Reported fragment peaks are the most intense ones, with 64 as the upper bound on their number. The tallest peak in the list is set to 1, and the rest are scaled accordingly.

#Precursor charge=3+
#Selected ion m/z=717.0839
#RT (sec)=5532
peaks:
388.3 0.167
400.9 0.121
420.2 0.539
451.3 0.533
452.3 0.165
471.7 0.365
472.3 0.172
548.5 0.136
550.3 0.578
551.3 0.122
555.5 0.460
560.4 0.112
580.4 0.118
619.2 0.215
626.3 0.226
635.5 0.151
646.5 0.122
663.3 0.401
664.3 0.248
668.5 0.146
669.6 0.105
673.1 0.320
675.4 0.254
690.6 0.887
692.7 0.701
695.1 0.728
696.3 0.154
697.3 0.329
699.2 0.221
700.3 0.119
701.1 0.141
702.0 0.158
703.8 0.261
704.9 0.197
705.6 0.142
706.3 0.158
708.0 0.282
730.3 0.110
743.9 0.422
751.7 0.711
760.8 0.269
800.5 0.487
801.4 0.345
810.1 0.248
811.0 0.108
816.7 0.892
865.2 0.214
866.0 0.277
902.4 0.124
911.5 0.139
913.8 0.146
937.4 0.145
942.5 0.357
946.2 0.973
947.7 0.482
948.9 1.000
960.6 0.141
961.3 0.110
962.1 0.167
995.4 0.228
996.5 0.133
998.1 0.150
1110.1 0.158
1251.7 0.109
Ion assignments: 451.3: y1 | 550.3: y2 | 663.3: y3 | 800.5: y4 | 400.9: y4^2+ | 555.5: y7^2+ | 703.8: y10^2+ | 866.0: y12^2+ | 420.2: b1 | 675.4: b9^2+ | 743.9: b10^2+ | 816.7: y12-98^2+ | 942.5: b6-98 | 471.7: b6-98^2+ | 560.4: b7-18^2+ | 1251.7: b9-98 | 626.3: b9-98^2+ | 751.7: b11-98^2+ | 646.5: y9-18^2+ or y3-17 | 695.1: b10-98^2+ or y10-18^2+ | 452.3: y1 isotope | 551.3: y2 isotope
Assignment: [TMTpro]-DS[Phospho]RPLSPVLHLVK[TMTpro]
Chance of being right: 0.80
Alternatives: [TMTpro]-DSRPLS[Phospho]PVLHLVK[TMTpro] (prob. 0.20)
Taxon: Mus musculus

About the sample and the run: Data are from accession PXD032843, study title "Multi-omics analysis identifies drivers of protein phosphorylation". Sample species: Mus musculus. Conditions of this sample: strain: Collaborative Cross strains (mixed in multiplex); material: kidney; treatment: fasted 6 hours; extract: Fe-NTA phosphopeptide enrichment; multiplexed samples: male and female mice of 58 Collaborative Cross strains plus pooled reference. The proteins were cleaved with trypsin. Tandem mass spectra were obtained by CID. Fragments were measured at unit resolution, so match them within 0.5 m/z.